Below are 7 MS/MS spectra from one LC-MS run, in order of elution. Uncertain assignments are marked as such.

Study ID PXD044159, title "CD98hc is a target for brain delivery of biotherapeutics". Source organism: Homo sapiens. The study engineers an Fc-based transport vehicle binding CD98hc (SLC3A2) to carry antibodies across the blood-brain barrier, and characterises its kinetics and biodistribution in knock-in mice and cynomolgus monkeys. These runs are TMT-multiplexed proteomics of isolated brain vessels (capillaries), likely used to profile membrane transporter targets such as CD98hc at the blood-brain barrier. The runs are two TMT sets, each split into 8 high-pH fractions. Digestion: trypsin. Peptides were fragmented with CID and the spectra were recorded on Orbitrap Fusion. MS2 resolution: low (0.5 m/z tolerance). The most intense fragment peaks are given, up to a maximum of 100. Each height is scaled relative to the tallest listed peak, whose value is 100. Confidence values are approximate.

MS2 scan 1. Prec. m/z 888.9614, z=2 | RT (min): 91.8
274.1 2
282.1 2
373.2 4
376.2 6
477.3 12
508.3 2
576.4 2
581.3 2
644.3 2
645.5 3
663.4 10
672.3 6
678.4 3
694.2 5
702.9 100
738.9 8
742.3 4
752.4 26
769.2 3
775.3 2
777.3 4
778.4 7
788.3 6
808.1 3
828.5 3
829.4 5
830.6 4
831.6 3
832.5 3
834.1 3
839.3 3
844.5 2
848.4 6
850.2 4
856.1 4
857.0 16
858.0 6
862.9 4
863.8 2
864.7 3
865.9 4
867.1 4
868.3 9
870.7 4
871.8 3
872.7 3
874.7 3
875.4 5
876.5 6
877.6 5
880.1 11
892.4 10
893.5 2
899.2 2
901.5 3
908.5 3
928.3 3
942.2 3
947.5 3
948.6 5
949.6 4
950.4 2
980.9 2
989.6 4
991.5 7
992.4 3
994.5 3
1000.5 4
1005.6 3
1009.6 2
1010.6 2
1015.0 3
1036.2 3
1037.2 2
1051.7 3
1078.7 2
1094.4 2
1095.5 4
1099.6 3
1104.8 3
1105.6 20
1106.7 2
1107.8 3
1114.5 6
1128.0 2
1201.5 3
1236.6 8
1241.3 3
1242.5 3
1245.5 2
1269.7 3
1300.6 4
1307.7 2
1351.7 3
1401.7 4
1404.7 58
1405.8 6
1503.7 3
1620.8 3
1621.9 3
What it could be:
  LC[+57.0215]VPAMNVNDSVTK[+229.1629]	very high
Calculated monoisotopic mass: 1775.9113 Da
Mass error: -1.7 ppm
Assigned peaks:
b2: 274.1
b3: 373.2
y1: 376.2
y2: 477.3
y3: 576.4
a6: 644.3
y4: 663.4
b6: 672.3
y11^2: 702.9
y12^2: 752.4
y5: 778.4
b8-NH3: 868.3
y6-NH3: 875.4
precursor-H2O^2: 880.1
y6: 892.4
y6 13C: 893.5
y7: 991.5
y7 13C: 992.4
y8: 1105.6
y8 13C: 1106.7
b10: 1114.5
b11: 1201.5
y9: 1236.6
b12: 1300.6
y10: 1307.7
b13: 1401.7
y11: 1404.7
y11 13C: 1405.8
y12: 1503.7

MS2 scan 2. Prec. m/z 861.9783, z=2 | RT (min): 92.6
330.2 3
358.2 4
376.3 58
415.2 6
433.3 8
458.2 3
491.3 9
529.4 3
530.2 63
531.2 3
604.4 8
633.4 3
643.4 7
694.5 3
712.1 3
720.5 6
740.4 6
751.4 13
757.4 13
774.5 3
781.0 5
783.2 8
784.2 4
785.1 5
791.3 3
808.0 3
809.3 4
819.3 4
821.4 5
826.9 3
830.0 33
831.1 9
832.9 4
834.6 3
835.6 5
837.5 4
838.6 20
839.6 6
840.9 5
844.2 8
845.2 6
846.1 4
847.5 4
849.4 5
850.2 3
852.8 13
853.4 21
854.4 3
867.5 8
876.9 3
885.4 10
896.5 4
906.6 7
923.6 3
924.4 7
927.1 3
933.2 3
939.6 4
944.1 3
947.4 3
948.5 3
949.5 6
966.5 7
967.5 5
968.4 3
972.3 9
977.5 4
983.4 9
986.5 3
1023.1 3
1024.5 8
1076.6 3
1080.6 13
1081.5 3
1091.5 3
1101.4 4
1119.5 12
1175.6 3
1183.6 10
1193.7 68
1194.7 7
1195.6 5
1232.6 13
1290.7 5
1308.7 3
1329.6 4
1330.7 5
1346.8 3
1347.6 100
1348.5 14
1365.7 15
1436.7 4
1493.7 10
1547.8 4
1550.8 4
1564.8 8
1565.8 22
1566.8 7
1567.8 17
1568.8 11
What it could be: not identified

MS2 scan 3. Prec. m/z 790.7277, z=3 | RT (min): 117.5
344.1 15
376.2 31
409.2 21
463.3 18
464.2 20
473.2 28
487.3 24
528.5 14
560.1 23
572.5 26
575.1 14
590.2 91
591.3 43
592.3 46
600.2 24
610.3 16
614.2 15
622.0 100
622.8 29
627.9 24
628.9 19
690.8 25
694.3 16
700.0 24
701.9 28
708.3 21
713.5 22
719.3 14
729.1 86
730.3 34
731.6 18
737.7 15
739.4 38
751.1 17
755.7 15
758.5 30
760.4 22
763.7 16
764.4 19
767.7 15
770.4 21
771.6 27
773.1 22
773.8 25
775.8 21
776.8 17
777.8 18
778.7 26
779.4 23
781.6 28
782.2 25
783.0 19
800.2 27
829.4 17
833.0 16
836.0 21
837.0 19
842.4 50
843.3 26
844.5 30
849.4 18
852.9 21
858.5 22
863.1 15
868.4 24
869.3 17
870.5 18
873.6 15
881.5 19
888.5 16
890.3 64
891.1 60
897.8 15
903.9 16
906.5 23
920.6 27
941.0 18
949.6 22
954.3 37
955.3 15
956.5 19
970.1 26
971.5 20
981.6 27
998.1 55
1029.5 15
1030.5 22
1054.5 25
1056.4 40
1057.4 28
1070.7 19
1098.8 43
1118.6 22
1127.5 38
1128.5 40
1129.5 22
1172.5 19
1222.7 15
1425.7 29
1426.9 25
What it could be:
  [+229.1629]-NMDPLNDN[+0.9840]VATLLHQSSDR	very low
  [+229.1629]-NMDPLN[+0.9840]DNVATLLHQSSDR	very low
  [+229.1629]-NMDPLNDNVATLLHQSSDR isolated at M+1	very low
Assigned peaks (top candidate):
b1: 344.1
y4: 464.2
b3: 590.2
b3 13C: 591.3
y5: 592.3
b9^2: 622.0
b11^2: 708.3
y6 or y13^2: 729.1
y7: 842.4
y7 13C: 843.3
b14^2: 890.3
b15^2: 954.3
y9: 1056.4
y9 13C: 1057.4
b18^2: 1098.8
y10: 1127.5

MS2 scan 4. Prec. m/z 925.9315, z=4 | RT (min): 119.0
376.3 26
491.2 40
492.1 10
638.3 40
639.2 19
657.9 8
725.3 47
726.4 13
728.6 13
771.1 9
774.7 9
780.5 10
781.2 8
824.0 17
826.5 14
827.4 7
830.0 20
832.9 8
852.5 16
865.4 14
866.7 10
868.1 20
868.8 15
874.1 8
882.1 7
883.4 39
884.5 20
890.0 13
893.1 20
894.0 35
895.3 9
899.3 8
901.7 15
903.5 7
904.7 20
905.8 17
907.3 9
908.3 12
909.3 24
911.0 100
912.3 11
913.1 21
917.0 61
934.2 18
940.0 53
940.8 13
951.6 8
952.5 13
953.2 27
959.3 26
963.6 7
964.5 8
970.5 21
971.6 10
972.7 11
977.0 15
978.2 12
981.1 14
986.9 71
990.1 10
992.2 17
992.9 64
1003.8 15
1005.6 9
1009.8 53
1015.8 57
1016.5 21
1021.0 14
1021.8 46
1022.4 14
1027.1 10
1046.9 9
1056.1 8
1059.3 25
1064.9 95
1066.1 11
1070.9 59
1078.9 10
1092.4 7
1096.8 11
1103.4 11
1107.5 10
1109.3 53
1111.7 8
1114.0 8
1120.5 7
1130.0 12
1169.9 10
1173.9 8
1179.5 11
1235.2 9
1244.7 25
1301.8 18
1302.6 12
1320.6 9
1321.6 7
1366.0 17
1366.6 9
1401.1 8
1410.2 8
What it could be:
  [+229.1629]-MTVAHMWFDNQIHEADTTEDQ[+0.9840]SGTSFDK[+229.1629]	very low
  [+229.1629]-MTVAHMWFDNQIHEADTTEDQSGTSFDK[+229.1629] isolated at M+1	very low
  [+229.1629]-MTVAHMWFDN[+0.9840]QIHEADTTEDQSGTSFDK[+229.1629]	very low
  [+229.1629]-MTVAHMWFDNQ[+0.9840]IHEADTTEDQSGTSFDK[+229.1629]	very low
Assigned peaks (top candidate):
y1: 376.3
y2: 491.2
y2 13C: 492.1
y3: 638.3
y3 13C: 639.2
y4: 725.3
y4 13C: 726.4
y5: 826.5
y5 13C: 827.4
b12^2: 852.5
y6-H2O: 865.4
y6: 883.4
y6 13C: 884.5
b21^3: 911.0
b22^3: 940.0
y7-H2O: 952.5
y7: 970.5
y7 13C: 971.6
b24^3: 992.9
b15^2: 1021.0
b25^3: 1021.8
y17^2: 1056.1
b26^3: 1070.9
b27^3: 1109.3
b18^2: 1179.5
b20^2: 1301.8
a9: 1320.6
b21^2: 1366.6

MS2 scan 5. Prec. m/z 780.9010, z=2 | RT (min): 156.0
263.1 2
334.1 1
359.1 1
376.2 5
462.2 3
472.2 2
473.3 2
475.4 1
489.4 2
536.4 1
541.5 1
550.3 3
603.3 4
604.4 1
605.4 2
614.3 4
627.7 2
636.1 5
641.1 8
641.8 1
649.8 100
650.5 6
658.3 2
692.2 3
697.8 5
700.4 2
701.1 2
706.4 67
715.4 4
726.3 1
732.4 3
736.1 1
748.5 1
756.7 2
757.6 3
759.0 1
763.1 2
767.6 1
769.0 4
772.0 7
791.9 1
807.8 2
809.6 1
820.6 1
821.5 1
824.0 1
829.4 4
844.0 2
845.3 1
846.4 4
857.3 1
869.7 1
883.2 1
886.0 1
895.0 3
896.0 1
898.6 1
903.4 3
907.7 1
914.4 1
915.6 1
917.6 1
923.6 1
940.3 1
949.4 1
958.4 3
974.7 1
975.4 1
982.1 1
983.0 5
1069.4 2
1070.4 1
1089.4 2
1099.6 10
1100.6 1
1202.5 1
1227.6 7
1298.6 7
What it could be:
  [+229.1629]-ELMENGPVQALM	very high
Calculated monoisotopic mass: 1559.7890 Da
Mass error: -1.0 ppm
From protein: Tubulointerstitial nephritis antigen-like (TINAGL1, Q9GZM7)
Protein positions: 356-367
Assigned peaks:
y4: 462.2
b3: 603.3
b3 13C: 604.4
y7: 715.4
b4: 732.4
precursor-H2O^2: 772.0
b5: 846.4
b6: 903.4
y9: 958.4
y10: 1089.4
b8: 1099.6
b8 13C: 1100.6
b9: 1227.6
b10: 1298.6

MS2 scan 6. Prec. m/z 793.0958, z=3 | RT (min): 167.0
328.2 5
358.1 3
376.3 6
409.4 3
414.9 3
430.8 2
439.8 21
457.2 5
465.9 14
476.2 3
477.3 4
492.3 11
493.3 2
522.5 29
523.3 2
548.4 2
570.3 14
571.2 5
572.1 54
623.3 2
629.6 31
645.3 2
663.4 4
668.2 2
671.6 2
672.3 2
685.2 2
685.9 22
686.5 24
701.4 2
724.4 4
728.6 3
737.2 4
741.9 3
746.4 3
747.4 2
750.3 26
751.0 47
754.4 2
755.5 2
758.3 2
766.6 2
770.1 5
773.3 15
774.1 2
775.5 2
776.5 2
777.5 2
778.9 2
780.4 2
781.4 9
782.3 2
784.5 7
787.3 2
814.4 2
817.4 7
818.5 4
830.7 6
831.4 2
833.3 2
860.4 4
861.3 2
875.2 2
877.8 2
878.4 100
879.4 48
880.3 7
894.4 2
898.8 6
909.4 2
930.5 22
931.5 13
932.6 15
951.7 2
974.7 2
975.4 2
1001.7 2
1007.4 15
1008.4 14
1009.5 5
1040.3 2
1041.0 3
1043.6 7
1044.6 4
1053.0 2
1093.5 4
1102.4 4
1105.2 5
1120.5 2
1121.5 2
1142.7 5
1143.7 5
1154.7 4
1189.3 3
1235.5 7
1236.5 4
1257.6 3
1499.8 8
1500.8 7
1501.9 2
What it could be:
  [+229.1629]-YVPR[+0.9840]AILVDLEPGTM[+15.9949]DSVR	high
Calculated monoisotopic mass: 2376.2562 Da
Mass error: +3.9 ppm
Assigned peaks:
y8^2: 439.8
b6^2: 465.9
y4: 476.2
b2: 492.3
b2 13C: 493.3
b7^2: 522.5
b8^2: 572.1
y5: 623.3
b9^2 or y17^3: 629.6
b10^2: 685.9
b4: 746.4
b4 13C: 747.4
b11^2: 750.3
y7: 781.4
y7 13C: 782.3
b5: 817.4
b5 13C: 818.5
y8-H2O: 860.4
y8-H2O 13C: 861.3
y8: 878.4
y8 13C: 879.4
b6: 930.5
b6 13C: 931.5
y9: 1007.4
b7: 1043.6
b7 13C: 1044.6
y10: 1120.5
b8: 1142.7
y11: 1235.5
y11 13C: 1236.5
b9: 1257.6
b11: 1499.8
b11 13C: 1500.8

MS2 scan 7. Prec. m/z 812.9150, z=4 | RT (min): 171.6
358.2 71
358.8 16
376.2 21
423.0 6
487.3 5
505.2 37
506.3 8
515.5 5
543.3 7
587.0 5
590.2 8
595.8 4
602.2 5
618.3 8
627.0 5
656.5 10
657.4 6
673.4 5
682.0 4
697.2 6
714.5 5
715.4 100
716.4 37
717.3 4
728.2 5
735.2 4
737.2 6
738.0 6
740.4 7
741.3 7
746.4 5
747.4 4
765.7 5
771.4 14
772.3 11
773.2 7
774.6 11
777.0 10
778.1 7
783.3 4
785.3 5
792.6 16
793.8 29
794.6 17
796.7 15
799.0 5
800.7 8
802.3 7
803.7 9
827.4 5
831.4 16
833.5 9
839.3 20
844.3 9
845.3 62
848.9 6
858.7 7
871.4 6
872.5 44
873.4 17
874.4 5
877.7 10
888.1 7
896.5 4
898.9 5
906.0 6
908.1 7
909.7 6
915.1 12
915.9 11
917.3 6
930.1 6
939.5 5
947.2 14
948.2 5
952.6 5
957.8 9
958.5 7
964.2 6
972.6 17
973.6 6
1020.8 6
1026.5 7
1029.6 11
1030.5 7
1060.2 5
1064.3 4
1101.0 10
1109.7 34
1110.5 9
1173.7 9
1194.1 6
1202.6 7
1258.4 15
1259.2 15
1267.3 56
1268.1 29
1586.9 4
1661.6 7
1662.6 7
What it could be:
  [+229.1629]-LTVIDTPGFGDQINNENC[+57.0215]WEPIEK[+229.1629] isolated at M+1	high
Calculated monoisotopic mass: 3246.6273 Da
From protein: Neuronal-specific septin-3 (SEPTIN3, Q9UH03)
Protein positions: 121-144
Assigned peaks:
y1-H2O or y4^2: 358.2
y1: 376.2
y2-H2O: 487.3
y2: 505.2
y2 13C: 506.3
b3: 543.3
y7^2: 595.8
y3: 618.3
b4: 656.5
y4: 715.4
y4 13C: 716.4
b5: 771.4
y10^2: 774.6
b13^2: 793.8
y5-NH3: 827.4
y11^2: 831.4
y5: 844.3
b6: 872.5
b6 13C: 873.4
b15-H2O^2: 898.9
b15^2: 908.1
b16^2: 972.6
b8: 1026.5
b18-H2O^2 or b18-NH3^2: 1101.0
b18^2: 1109.7
b9: 1173.7
b20^2: 1267.3
b13: 1586.9
y11: 1661.6
y11 13C: 1662.6